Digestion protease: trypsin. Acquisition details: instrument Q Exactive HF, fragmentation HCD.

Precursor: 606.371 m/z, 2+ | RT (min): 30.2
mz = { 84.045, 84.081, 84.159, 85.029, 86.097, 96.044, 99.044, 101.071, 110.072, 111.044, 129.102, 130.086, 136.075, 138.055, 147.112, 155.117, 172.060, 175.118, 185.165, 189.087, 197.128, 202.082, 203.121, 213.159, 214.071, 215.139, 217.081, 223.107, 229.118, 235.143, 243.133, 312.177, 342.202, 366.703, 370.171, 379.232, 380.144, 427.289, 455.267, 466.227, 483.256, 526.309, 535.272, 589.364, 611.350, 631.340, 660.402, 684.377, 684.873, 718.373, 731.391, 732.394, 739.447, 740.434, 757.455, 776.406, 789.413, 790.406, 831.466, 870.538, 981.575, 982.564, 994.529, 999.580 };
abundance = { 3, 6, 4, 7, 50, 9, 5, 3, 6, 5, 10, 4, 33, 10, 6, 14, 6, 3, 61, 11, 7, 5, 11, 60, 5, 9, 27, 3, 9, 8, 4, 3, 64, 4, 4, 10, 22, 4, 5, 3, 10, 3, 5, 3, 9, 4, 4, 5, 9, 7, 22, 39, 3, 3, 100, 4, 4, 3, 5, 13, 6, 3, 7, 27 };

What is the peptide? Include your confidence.
IVEIPASNLKK
Confidence: 0.99

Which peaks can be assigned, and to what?
84.045 (imm E-H2O) | 84.081 (imm K-NH3) | 86.097 (imm L/I) | 129.102 (y1-H2O) | 130.086 (y1-NH3) | 147.112 (y1) | 185.165 (a2) | 202.082 (int. SN) | 213.159 (b2) | 215.139 (int. EI-CO) | 229.118 (int. VE) | 243.133 (int. EI) | 342.202 (b3) | 370.171 (int. PASN) | 379.232 (y7^2+) | 483.256 (int. PASNL) | 589.364 (y5) | 611.350 (int. PASNLK) | 660.402 (y6) | 739.447 (y7-H2O) | 740.434 (y7-NH3) | 757.455 (y7) | 870.538 (y8) | 981.575 (y9-H2O) | 999.580 (y9)

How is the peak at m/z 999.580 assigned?
The peak at m/z 999.580 is y9: the last 9 residues (EIPASNLKK), charge 1+.

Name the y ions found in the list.
y1, y5, y6, y7, y8 and y9.

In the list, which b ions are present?
b2 and b3.